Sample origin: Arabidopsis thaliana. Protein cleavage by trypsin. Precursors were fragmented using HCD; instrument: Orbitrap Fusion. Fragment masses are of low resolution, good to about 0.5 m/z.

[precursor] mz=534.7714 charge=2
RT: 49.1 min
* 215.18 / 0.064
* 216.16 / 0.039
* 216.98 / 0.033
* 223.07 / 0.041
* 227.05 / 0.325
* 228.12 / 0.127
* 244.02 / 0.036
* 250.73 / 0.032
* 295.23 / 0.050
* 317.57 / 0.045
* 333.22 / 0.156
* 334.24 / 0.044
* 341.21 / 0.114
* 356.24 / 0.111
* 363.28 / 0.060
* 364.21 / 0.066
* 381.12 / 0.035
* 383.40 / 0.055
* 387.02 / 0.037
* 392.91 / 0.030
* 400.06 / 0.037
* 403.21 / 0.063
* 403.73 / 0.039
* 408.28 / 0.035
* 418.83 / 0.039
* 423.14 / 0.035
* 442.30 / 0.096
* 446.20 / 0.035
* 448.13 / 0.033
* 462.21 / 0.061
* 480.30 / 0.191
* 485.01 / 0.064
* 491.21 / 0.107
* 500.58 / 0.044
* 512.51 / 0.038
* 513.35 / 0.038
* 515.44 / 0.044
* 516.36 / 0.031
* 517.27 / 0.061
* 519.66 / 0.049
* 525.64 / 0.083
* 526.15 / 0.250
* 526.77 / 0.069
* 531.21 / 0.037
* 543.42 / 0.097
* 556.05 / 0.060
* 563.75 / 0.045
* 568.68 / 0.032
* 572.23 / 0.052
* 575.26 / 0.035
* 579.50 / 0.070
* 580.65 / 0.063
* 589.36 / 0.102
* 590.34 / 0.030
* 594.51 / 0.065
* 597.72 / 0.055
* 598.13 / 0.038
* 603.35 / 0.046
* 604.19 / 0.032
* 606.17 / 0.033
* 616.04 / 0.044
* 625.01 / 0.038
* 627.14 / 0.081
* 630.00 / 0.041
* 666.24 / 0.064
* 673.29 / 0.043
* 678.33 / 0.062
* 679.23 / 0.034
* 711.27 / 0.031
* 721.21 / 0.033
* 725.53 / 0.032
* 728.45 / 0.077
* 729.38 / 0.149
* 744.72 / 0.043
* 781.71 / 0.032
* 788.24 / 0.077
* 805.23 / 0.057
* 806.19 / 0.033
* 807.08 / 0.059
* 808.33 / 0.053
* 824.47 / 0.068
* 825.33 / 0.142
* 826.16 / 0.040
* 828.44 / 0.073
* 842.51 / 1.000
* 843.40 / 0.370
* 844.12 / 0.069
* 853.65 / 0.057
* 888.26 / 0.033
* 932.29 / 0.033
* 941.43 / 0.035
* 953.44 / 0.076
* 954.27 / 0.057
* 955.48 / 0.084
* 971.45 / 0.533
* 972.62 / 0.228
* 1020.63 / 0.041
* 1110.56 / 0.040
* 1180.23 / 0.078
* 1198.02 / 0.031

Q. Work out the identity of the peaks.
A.
333.22: y3
480.30: y4
728.45: y6
842.51: y7
971.45: y8
227.05: b2
341.21: b3
442.30: b4
589.36: b5
824.47: y7-H2O
572.23: b5-NH3
525.64: parent-H2O^2
590.34: b5 13C
843.40: y7 13C
972.62: y8 13C

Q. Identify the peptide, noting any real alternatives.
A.
1) PENTFFSVK (almost certain)

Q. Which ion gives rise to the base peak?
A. The annotation at m/z 842.51 is y7, which stands for the last 7 residues (NTFFSVK), charge 1+.

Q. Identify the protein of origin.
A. Heat shock 70 kDa protein 7, chloroplastic (HSP70-7, Q9LTX9), residues 138 to 146; number of other genes with the same peptide: 4.

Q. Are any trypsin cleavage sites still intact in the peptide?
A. No site was missed.